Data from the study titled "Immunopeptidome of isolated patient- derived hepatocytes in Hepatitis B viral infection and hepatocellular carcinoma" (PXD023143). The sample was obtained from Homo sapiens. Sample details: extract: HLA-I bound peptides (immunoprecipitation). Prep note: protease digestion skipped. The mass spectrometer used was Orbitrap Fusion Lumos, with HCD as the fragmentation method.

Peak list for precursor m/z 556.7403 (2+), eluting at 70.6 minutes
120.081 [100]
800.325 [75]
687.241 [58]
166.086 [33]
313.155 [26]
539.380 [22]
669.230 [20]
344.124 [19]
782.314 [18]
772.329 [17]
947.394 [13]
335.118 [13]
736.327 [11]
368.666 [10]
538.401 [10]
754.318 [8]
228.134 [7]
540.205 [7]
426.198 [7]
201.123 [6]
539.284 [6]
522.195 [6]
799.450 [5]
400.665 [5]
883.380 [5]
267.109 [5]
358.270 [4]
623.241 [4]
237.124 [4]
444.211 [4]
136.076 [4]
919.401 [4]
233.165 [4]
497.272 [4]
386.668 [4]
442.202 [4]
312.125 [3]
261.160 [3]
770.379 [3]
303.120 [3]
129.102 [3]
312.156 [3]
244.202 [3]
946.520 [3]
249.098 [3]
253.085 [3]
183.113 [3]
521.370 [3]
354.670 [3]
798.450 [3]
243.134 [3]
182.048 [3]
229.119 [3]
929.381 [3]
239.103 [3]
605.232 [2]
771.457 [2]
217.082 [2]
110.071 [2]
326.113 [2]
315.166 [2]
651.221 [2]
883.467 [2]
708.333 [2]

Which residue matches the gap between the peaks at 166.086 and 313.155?
gap=147.069; residue=phenylalanine (F); residue mass=147.068

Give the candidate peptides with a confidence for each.
EHGSEM[Oxidation]LFF, 99%

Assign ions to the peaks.
- 166.09: y1
- 313.16: y2
- 267.11: b2
- 540.21: b5
- 687.24: b6
- 344.12: b6^2
- 800.33: b7
- 400.67: b7^2
- 947.39: b8
- 249.10: b2-H2O
- 522.20: b5-H2O
- 623.24: b6-CH4SO
- 669.23: b6-H2O
- 335.12: b6-H2O^2
- 736.33: b7-CH4SO
- 782.31: b7-H2O
- 929.38: b8-H2O
- 772.33: a7
- 919.40: a8
- 217.08: internal SE
- 233.17: internal LF-CO
- 261.16: internal LF
- 110.07: immonium H
- 120.08: immonium F

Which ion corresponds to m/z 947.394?
Peak m/z 947.394 -> b8: the first 8 residues (EHGSEMLF), charge 1+.

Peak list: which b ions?
b2, b5, b6, b7 and b8.